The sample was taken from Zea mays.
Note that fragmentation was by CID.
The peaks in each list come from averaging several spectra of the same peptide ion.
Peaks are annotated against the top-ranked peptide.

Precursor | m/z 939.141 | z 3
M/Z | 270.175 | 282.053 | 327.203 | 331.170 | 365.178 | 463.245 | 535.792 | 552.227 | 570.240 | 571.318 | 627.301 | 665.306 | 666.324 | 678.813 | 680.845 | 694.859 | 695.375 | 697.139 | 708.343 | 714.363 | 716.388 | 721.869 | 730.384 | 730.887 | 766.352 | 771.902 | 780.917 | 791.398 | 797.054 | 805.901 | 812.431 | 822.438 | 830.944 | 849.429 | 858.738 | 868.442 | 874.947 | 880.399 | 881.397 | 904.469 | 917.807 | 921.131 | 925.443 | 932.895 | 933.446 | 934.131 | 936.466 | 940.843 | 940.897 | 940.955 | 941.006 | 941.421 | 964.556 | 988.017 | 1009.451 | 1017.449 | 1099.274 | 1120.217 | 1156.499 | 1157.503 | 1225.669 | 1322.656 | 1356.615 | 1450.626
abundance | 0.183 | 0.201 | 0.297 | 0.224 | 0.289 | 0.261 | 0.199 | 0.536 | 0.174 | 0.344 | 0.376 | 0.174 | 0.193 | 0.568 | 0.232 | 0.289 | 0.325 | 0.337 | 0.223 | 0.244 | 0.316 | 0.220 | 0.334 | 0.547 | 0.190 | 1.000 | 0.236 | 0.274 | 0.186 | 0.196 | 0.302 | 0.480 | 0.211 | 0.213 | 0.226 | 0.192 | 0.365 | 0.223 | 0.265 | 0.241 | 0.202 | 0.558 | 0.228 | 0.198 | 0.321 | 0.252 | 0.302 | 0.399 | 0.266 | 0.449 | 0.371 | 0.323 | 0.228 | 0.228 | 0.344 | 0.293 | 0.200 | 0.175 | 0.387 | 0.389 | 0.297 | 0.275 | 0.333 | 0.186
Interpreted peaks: b16-H2O^2+ 771.902; y11^2+ 678.813; b15^2+ isotope 730.887; y4 552.227; y9 isotope 1157.503; y9 1156.499; y8 1009.451; b15^2+ 730.384; y11 1356.615; prec-NH3^3+ 933.446; internal LGVG 327.203; b13 1225.669; y18^2+ 1017.449; b14^2+ 694.859; b16^2+ 780.917; y24^3+ 858.738; y7 880.399; b15-NH3^2+ 721.869; y6 766.352; internal LGV 270.175; y9-NH3^2+ 570.240; y5 665.306
Top hit: KLGVGDVITGGDLYATVFENTLMQHH [90%]
Backbone bonds with an ion: 12 of 25; Source protein: V-type proton ATPase catalytic subunit A (P49087)